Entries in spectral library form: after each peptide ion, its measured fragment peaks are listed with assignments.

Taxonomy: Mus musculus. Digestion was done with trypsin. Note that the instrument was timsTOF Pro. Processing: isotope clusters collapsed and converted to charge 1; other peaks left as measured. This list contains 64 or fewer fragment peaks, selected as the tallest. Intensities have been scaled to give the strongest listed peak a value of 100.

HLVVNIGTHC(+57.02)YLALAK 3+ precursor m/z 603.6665
> 1294.637 : 100.0 "b11"
> 1407.719 : 85.3 "b12"
> 563.328 : 67.7 "b5"
> 1809.983 : 56.9
> 1360.707 : 55.0 "y12"
> 566.289 : 52.7 "b10^2"
> 1478.758 : 48.5 "b13"
> 1205.703 : 48.4
> 1558.837 : 43.0 "y14"
> 1203.624 : 41.4
> 341.217 : 36.0
> 1459.773 : 34.4 "y13"
> 1267.646 : 33.5
> 838.451 : 31.1 "y7"
> 1040.558 : 30.7
> 332.210 : 28.2 "b3-18"
> 1379.719 : 27.8 "a12"
> 678.421 : 27.3 "y6"
> 1103.581 : 27.3
> 1132.567 : 26.2
> 655.356 : 25.4
> 816.468 : 22.1 "b8-18"
> 551.355 : 21.7
> 865.492 : 19.7
> 1246.663 : 19.7 "y11"
> 437.183 : 18.7 "internal-C(+57.02)YL"
> 313.186 : 17.9 "internal-VVN"
> 486.773 : 17.6
> 543.271 : 17.2
> 1352.807 : 16.2
> 733.438 : 15.9 "b7"
> 975.511 : 15.5 "y8"
> 801.497 : 15.5
> 542.270 : 15.1
> 721.387 : 14.8 "y13-18^2"
> 1249.615 : 14.5
> 834.480 : 14.5 "b8"
> 223.155 : 13.9 "a2"
> 914.582 : 13.5
> 402.269 : 13.2 "y4"
> 836.461 : 13.0 "y15^2"
> 574.249 : 12.7 "internal-HC(+57.02)YL"
> 746.334 : 12.7
> 486.276 : 12.5 "b9^2"
> 649.323 : 12.5
> 732.314 : 12.1
> 752.407 : 11.5
> 1157.572 : 11.1
> 664.437 : 11.1
> 1229.618 : 11.0 "y11-17"
> 1276.619 : 10.7 "b11-18"
> 296.132 : 10.6
> 449.286 : 10.6 "b4"
> 645.284 : 10.5
> 944.548 : 10.5
> 351.218 : 10.4
> 218.151 : 10.3 "y2"
> 1044.494 : 10.3
> 546.301 : 10.2 "b5-17"
> 846.353 : 10.0
> 803.353 : 9.9
> 591.232 : 9.1
> 676.416 : 9.0 "b6"
> 409.206 : 9.0
Confidence: confident

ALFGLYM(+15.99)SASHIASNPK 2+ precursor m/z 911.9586
> 1822.910 : 100.0 "p"
> 1638.790 : 16.1 "y15"
> 1758.911 : 14.8
> 1491.720 : 9.3 "y14"
> 1321.616 : 7.2 "y12"
> 516.276 : 5.6 "y5"
> 389.217 : 5.5 "b4"
> 1011.517 : 4.7 "y10"
> 474.307 : 4.6 "a5"
> 1158.554 : 4.4 "y11"
> 502.300 : 4.3 "b5"
> 853.449 : 4.0 "y8"
> 1804.895 : 4.0
> 1574.791 : 3.9 "y15-64"
> 1434.700 : 3.1 "y13"
> 924.489 : 2.7 "y9"
> 766.419 : 2.7 "y7"
> 665.364 : 2.7 "b6"
> 629.360 : 2.5 "y6"
> 812.405 : 2.4 "b7"
> 244.164 : 2.4 "y2"
> 1257.620 : 1.9 "y12-64"
> 1427.720 : 1.8 "y14-64"
> 1094.557 : 1.7 "y11-64"
> 445.237 : 1.4 "y4"
> 1820.988 : 1.3
> 748.396 : 1.3 "b7-64"
> 1752.864 : 1.1
> 358.208 : 1.1 "y3"
Confidence: confident